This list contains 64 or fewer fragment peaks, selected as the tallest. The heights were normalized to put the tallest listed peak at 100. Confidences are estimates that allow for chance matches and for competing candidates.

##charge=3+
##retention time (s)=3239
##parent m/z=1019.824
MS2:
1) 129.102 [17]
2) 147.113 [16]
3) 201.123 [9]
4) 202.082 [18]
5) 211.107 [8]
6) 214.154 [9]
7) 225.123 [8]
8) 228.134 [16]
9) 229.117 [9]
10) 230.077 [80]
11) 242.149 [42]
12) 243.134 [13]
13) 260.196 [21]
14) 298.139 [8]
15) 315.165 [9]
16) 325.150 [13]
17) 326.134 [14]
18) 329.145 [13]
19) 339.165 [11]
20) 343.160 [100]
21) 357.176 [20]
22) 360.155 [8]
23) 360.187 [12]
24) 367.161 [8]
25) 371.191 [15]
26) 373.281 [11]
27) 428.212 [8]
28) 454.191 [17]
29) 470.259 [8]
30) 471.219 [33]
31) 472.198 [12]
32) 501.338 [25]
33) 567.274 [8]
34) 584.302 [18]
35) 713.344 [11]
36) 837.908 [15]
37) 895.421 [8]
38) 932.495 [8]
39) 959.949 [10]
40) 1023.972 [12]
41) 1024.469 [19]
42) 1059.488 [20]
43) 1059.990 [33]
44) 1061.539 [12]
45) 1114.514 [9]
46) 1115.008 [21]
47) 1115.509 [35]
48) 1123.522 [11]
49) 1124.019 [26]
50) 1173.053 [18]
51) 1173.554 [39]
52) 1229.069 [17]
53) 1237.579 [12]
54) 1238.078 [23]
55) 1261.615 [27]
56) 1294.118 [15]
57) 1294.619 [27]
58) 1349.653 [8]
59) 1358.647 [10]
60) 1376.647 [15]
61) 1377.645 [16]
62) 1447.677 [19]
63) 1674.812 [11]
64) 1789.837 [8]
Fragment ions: 147.11 = y(1)+, 260.20 = y(2)+, 373.28 = y(3)+, 501.34 = y(4)+, 932.50 = y(7)+, 1061.54 = y(8)+, 1261.62 = y(10)+, 1376.65 = y(11)+, 1447.68 = y(12)+, 1674.81 = y(14)+, 837.91 = y(14)++, 1789.84 = y(15)+, 895.42 = y(15)++, 1023.97 = y(17)++, 1059.49 = y(18)++, 1123.52 = y(19)++, 1173.05 = y(20)++, 1237.58 = y(21)++, 1294.12 = y(22)++, 230.08 = b(2)+, 343.16 = b(3)+, 471.22 = b(4)+, 584.30 = b(5)+, 713.34 = b(6)+, 129.10 = y(1)-H2O+, 1173.55 = y(9)-NH3+, 1114.51 = y(19)-H2O++, 1115.01 = y(19)-NH3++, 1229.07 = y(21)-NH3++, 325.15 = b(3)-H2O+, 326.13 = b(3)-NH3+, 454.19 = b(4)-NH3+, 567.27 = b(5)-NH3+, 202.08 = a(2)+, 315.17 = a(3)+, 201.12 = internal-DL-CO, 214.15 = internal-LQ-CO, 228.13 = internal-VQ, 229.12 = internal-DL, 242.15 = internal-LQ, 243.13 = internal-LQ[Deamidated], 329.15 = internal-QAE, 357.18 = internal-DLQ, 371.19 = internal-QLQ[Deamidated], 428.21 = internal-Q[Deamidated]VQA, 470.26 = internal-DLQL, 1024.47 = y(17)++ isotope, 1059.99 = y(18)++ isotope, 1115.51 = y(19)-NH3++ isotope, 1124.02 = y(19)++ isotope, 1238.08 = y(21)++ isotope, 1294.62 = y(22)++ isotope, 1377.65 = y(11)+ isotope
Candidates:
1. NDLQLQ[Deamidated]VQAEQDNLADAEERC[Carbamidomethyl]DQLIK [0.95]
Chemical formula: C125H205N37O50S; Theoretical neutral mass: 3056.4357 Da; Share of listed intensity explained: 91%; From protein: Myosin-7 (MYH7, P12883); Location: 885-910; Stretches of unproven order: N1-D2, E10-Q11, N13-L14, A17-E18, R20-D22

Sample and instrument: Species sampled: Homo sapiens. Recorded for this sample: clinical group: histologically normal; time: fetal; material: heart; extract: basic reversed-phase peptide fractionation; method: basic reversed-phase fractionation, LTQ Orbitrap Elite; fraction: 07. Proteolysis was carried out with trypsin. The fragments were produced by HCD.